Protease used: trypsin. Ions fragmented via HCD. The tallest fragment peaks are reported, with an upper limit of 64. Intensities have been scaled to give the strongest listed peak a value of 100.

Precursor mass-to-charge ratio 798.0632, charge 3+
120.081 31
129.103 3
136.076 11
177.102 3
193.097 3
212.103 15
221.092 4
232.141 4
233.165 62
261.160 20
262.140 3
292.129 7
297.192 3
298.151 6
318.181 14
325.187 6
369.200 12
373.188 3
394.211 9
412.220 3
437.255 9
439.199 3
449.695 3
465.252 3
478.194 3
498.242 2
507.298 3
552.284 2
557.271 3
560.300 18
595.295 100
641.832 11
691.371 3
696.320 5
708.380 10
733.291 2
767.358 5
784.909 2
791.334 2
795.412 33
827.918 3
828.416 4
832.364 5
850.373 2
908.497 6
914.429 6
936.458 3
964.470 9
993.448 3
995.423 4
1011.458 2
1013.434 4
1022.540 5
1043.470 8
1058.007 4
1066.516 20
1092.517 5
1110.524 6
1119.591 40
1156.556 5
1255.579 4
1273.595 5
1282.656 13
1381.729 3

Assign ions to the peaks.
232.14: y2 +GR; 369.20: y3 +H; 498.24: y4 +E; 595.30: y5 +P; 298.15: y5++; 708.38: y6 +I; 795.41: y7 +S; 908.50: y8 +I; 1022.54: y9 +N; 1119.59: y10 +P; 560.30: y10++; 1282.66: y11 +Y; 641.83: y11++; 1381.73: y12 +V; 691.37: y12++; 827.92: y14++ +SW; 964.47: y17++ +GTD; 1066.52: y19++ +GF; 261.16: b2 +FI; 318.18: b3 +G; 465.25: b4 +F; 1011.46: b9; 1110.52: b10 +V; 1273.60: b11 +Y; 1058.01: y19-NH3++; 993.45: b9-H2O; 1092.52: b10-H2O; 1255.58: b11-H2O; 233.17: a2; 437.26: a4; 212.10: int. PN; 325.19: int. PNI; 373.19: int. SWV; 412.22: int. PNIS; 120.08: imm F; 136.08: imm Y; 828.42: y14++ M+1

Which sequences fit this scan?
1. FIGFGTDSWVYPNISIPEHGR, high, 99%

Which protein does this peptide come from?
Cyclic nucleotide-gated channel alpha-3 (CNGA3, Q16281), residues 327 to 347.

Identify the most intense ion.
Ion: y5. m/z: 595.295. Corresponds to the last 5 residues (PEHGR), charge 1+.